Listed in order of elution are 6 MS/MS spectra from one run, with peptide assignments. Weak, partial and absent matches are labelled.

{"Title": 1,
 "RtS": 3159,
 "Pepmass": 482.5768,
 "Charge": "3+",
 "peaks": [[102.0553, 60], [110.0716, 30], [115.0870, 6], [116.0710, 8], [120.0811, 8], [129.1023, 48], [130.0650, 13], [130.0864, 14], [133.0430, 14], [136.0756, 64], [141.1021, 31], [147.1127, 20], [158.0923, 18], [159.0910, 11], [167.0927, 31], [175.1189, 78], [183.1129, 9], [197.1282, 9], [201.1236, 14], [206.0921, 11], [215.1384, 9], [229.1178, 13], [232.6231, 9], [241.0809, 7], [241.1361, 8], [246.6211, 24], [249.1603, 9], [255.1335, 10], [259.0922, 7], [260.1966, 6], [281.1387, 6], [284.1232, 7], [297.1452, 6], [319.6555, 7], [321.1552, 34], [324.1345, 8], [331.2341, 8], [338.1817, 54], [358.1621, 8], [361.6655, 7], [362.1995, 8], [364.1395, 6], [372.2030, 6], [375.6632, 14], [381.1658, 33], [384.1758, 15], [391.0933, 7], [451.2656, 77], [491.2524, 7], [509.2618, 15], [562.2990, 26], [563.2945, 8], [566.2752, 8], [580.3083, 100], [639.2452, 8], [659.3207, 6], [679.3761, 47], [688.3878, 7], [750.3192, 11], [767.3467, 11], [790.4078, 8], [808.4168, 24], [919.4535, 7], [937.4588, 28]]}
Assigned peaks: 175.1189 -> y1 +R, 338.1817 -> y2 +Y, 451.2656 -> y3 +I, 580.3083 -> y4 +E, 679.3761 -> y5 +V, 808.4168 -> y6 +E, 937.4588 -> y7 +E, 372.2030 -> b2 +(cam)-KW, 509.2618 -> b3 +H, 255.1335 -> b3++, 319.6555 -> b4++ +E, 767.3467 -> b5 +E, 384.1758 -> b5++, 158.0923 -> y1-NH3, 321.1552 -> y2-NH3, 562.2990 -> y4-H2O, 790.4078 -> y6-H2O, 919.4535 -> y7-H2O, 491.2524 -> b3-H2O, 246.6211 -> b3-NH3++, 750.3192 -> b5-NH3, 375.6632 -> b5-NH3++, 201.1236 -> int. EV-CO, 229.1178 -> int. EV, 241.0809 -> int. EE-H2O, 259.0922 -> int. EE, 358.1621 -> int. EEV, 102.0553 -> Imm-E, 110.0716 -> Imm-H, 136.0756 -> Imm-Y, 159.0910 -> Imm-W
Candidates: {"(cam)-KWHEEVEIYR": "45%", "KWH(cam)EEVEIYR": "25%", "anything else": "30%"}

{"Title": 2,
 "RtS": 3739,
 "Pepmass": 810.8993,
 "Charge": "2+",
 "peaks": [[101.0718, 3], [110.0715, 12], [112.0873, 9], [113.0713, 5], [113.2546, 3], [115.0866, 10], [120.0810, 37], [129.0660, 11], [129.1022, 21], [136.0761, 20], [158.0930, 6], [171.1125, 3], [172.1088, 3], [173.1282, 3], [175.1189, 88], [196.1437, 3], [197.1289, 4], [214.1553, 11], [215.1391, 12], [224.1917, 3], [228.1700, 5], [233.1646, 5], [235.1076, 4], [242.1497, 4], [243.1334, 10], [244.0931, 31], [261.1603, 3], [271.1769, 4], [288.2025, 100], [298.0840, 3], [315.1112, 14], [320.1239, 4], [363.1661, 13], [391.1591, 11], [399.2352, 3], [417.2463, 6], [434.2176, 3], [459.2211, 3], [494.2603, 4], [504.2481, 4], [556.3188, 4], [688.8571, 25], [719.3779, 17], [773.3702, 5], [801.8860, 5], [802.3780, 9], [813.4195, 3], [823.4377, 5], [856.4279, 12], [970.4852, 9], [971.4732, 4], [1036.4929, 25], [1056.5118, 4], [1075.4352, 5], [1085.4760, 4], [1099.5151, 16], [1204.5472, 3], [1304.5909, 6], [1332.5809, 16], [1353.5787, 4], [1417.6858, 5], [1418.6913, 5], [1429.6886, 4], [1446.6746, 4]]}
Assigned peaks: 175.1189 -> y1 +R, 288.2025 -> y2 +L, 417.2463 -> y3 +E, 494.2603 -> y7++, 688.8571 -> y10++ +FLE, 129.0660 -> b2 +AG, 244.0931 -> b3 +D, 391.1591 -> b4 +F, 504.2481 -> b5 +L, 158.0930 -> y1-NH3, 271.1769 -> y2-NH3, 399.2352 -> y3-H2O, 556.3188 -> y4-NH3, 719.3779 -> y5-NH3, 970.4852 -> y7-NH3, 101.0718 -> a2, 363.1661 -> a4, 801.8860 -> precursor-NH3++, 215.1391 -> int. LE-CO, 233.1646 -> int. FL-CO, 243.1334 -> int. LE, 261.1603 -> int. FL, 320.1239 -> int. GDF, 110.0715 -> Imm-H, 112.0873 -> Imm-R-NH3, 120.0810 -> Imm-F, 136.0761 -> Imm-Y
Candidates: {"AGDFLENHYRELR selected as M+1": "99%"}
Chemical formula: C71H106N22O22
Bond coverage: 8 of 12
Protein match: Complement C3 (C3, Q2UVX4)

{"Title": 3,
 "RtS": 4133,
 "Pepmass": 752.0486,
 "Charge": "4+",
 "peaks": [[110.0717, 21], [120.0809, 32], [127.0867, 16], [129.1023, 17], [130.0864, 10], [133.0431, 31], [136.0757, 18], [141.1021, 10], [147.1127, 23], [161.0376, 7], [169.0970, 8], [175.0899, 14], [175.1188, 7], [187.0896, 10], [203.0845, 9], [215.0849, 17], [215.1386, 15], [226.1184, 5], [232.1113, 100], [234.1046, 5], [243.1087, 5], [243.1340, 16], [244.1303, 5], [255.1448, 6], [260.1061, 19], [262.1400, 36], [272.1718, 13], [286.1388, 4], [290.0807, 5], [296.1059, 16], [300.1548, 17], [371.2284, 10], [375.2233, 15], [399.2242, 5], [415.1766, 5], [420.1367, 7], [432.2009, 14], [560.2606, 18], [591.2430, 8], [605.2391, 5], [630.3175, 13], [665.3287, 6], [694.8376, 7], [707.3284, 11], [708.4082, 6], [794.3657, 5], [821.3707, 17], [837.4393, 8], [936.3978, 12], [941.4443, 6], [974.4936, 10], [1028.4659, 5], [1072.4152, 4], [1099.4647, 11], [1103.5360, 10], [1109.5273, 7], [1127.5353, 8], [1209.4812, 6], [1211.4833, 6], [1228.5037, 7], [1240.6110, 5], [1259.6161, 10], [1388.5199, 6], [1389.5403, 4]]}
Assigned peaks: 175.1188 -> y1 +R, 272.1718 -> y2 +P, 432.2009 -> y3 +C(cam), 560.2606 -> y4 +Q, 707.3284 -> y5 +F, 821.3707 -> y6 +N, 936.3978 -> y7 +D, 1099.4647 -> y8 +Y, 1228.5037 -> y9 +E, 260.1061 -> b2 +C(cam)V, 420.1367 -> b3 +C(cam), 255.1448 -> y2-NH3, 415.1766 -> y3-NH3, 1211.4833 -> y9-NH3, 133.0431 -> a1, 232.1113 -> a2, 290.0807 -> int. C(cam)E, 110.0717 -> Imm-H, 120.0809 -> Imm-F, 136.0757 -> Imm-Y
Candidates: {"C(cam)VC(cam)YGEGRYEGHFC(cam)EYDNFQC(cam)PR selected as M+2": "99%"}
Chemical formula: C127H175N37O41S4
Bond coverage: 11 of 22
Protein match: Integrin beta-4 (Itgb4, A2A863)

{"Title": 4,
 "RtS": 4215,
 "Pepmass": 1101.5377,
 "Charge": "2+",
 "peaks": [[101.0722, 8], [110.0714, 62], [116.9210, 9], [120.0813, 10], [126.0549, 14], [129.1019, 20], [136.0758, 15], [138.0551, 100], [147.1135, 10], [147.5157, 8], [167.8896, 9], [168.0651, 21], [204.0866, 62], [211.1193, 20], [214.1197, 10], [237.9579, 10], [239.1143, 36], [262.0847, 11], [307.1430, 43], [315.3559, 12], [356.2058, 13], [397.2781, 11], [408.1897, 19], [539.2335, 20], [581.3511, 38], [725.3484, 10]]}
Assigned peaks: 147.1135 -> y1 +K, 307.1430 -> y2 +C(cam), 408.1897 -> y3 +T, 539.2335 -> y4 +M, 356.2058 -> b3 +ARQ, 581.3511 -> b5 +PK, 129.1019 -> y1-H2O, 211.1193 -> b2-NH3, 101.0722 -> Imm-Q, 120.0813 -> Imm-F
Candidates: {"ARQPKPFFAAGNTFEMTC(cam)K selected as M+1": "90%"}
Chemical formula: C98H149N27O27S2
Bond coverage: 6 of 18

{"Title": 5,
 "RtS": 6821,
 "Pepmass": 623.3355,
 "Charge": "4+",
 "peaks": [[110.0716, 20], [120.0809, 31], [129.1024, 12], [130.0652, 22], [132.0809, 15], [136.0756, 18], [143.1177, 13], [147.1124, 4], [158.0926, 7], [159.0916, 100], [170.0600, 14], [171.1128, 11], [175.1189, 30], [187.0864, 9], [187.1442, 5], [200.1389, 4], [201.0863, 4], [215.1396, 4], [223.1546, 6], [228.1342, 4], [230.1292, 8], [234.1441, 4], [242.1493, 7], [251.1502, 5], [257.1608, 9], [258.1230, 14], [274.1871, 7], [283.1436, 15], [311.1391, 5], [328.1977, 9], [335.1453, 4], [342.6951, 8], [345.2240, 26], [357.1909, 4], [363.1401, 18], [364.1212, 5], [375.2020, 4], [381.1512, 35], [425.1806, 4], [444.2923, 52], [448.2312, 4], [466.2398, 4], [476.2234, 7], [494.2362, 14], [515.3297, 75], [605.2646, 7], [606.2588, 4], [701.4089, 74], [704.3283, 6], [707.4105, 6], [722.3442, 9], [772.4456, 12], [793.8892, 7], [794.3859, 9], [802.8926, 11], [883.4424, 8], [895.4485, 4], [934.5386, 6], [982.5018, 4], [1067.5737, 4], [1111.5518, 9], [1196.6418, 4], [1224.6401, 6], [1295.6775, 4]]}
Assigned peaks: 175.1189 -> y1 +R, 274.1871 -> y2 +V, 345.2240 -> y3 +A, 444.2923 -> y4 +V, 515.3297 -> y5 +A, 701.4089 -> y6 +W, 772.4456 -> y7 +A, 381.1512 -> b3 +ENH, 494.2362 -> b4 +I, 722.3442 -> b6 +EV, 802.8926 -> b13++, 158.0926 -> y1-NH3, 257.1608 -> y2-NH3, 328.1977 -> y3-NH3, 342.6951 -> y6-NH3++, 363.1401 -> b3-H2O, 364.1212 -> b3-NH3, 476.2234 -> b4-H2O, 605.2646 -> b5-H2O, 793.8892 -> b13-H2O++, 794.3859 -> b13-NH3++, 466.2398 -> a4, 143.1177 -> int. AV-CO, 171.1128 -> int. AV, 200.1389 -> int. NL-CO, 223.1546 -> int. HI-CO, 228.1342 -> int. NL, 230.1292 -> int. AW-CO, 242.1493 -> int. AVA, 251.1502 -> int. HI, 258.1230 -> int. AW, 357.1909 -> int. WAV, 110.0716 -> Imm-H, 159.0916 -> Imm-W
Candidates: {"ENHIEVWERPLSNLAWAVAVR selected as M+1": "98%"}
Chemical formula: C113H173N33O31
Bond coverage: 11 of 20
Protein match: Alpha-galactosidase A (Gla, P51569)

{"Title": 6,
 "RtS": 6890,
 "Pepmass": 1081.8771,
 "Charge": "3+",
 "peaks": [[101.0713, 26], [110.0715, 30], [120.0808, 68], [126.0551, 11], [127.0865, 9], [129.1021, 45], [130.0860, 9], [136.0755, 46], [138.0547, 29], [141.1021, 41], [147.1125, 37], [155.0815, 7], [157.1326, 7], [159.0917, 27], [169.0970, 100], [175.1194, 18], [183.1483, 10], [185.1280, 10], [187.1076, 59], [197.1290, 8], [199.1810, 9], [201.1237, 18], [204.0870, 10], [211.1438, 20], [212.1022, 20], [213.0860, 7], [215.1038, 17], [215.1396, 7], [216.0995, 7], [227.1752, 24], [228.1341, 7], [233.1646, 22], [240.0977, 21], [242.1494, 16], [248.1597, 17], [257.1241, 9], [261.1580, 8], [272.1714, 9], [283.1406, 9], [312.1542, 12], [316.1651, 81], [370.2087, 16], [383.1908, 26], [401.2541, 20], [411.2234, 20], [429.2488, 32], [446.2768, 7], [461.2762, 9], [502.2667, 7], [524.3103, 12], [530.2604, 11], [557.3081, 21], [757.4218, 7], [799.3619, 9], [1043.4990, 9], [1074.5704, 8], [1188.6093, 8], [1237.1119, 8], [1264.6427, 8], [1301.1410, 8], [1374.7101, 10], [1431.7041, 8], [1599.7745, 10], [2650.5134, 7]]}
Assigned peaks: 147.1125 -> y1 +K, 248.1597 -> y2 +T, 411.2234 -> y3 +Y, 524.3103 -> y4 +L, 1374.7101 -> y10, 1237.1119 -> y22++, 1301.1410 -> y23++ +Q, 215.1038 -> b2 +DV, 312.1542 -> b3 +P, 383.1908 -> b4 +A, 530.2604 -> b5 +F, 129.1021 -> y1-H2O, 130.0860 -> y1-NH3, 187.1076 -> a2, 502.2667 -> a5, 212.1022 -> int. GPG, 242.1494 -> int. AAV, 257.1241 -> int. GQA, 283.1406 -> int. PGQ, 316.1651 -> int. PAF, 370.2087 -> int. QAAV, 429.2488 -> int. PAFL, 557.3081 -> int. PAFLQ, 101.0713 -> Imm-Q, 110.0715 -> Imm-H, 120.0808 -> Imm-F, 136.0755 -> Imm-Y, 159.0917 -> Imm-W
Candidates: {"DVPAFLQQ(deam)SQSSGPGQAAVWHRLEELYTK": "25%", "DVPAFLQQSQSSGPGQ(deam)AAVWHRLEELYTK": "25%", "DVPAFLQQSQ(deam)SSGPGQAAVWHRLEELYTK": "20%", "DVPAFLQQSQSSGPGQAAVWHRLEELYTK selected as M+1": "15%", "anything else": "15%"}
Protein match: 26S proteasome non-ATPase regulatory subunit 13 (Psmd13, Q9WVJ2)

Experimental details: Organisms in this study: Homo sapiens and Mus musculus. The study profiles the proteome of exosomes and exomeres from cancer cell lines, tissue explants, plasma and other bodily fluids to find pan-exosome markers and cancer-specific exosomal protein biomarkers. The sample: strain: Pan02 (pancreatic cancer cell line); material: exosomes from cell culture supernatant; extract: sequential ultracentrifugation, tryptic digest. The digest was prepared with trypsin. Precursor fragmentation: HCD.